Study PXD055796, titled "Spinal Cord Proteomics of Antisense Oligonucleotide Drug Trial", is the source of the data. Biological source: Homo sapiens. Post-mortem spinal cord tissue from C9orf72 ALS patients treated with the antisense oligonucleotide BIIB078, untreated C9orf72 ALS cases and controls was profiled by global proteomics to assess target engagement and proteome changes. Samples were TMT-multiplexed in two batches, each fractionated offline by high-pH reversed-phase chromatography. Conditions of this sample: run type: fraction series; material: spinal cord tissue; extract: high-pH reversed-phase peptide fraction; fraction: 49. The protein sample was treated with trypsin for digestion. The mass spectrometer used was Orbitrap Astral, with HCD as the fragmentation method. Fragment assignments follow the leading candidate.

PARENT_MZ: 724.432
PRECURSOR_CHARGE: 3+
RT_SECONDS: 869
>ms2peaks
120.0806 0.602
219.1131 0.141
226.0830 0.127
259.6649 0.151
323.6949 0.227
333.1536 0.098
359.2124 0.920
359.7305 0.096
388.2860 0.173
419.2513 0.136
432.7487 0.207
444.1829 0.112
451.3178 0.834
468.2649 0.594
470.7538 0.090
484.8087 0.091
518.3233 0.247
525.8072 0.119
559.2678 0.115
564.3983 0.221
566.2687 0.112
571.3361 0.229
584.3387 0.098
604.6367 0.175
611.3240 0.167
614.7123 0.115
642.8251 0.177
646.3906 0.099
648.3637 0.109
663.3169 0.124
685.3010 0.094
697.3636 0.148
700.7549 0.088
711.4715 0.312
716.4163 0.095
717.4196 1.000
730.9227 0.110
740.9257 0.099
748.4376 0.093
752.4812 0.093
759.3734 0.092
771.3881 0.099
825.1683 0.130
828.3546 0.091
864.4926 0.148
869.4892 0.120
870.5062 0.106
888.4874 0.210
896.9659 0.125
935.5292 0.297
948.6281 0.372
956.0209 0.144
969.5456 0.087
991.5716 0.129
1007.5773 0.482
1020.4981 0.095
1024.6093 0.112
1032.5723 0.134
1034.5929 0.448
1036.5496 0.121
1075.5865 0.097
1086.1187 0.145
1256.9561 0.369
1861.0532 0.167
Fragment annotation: 120.08 immonium F; 333.15 int. NAF; 419.25 b1; 451.32 y1; 518.32 b2; 564.40 y2; 646.39 b3; 711.47 y3; 717.42 b4; 864.49 b5; 935.53 b6; 1007.58 y6-17; 1024.61 y6; 1034.59 b7
Match: (+304.21)-NVQAFAVLQNAFLK(+304.21) (confident)
PTMs: a TMTpro tag on the N-terminus and a TMTpro tag on K14
Elemental formula: C89[13C]14H165N21[15N]4O25
Calculated mass: 2170.2760 Da
Explained intensity: 38%
Backbone bonds with an ion: 11 of 13
Protein match: WD repeat and FYVE domain-containing protein 3 (WDFY3, Q8IZQ1)
Residues whose order the peaks leave open: Q9-A11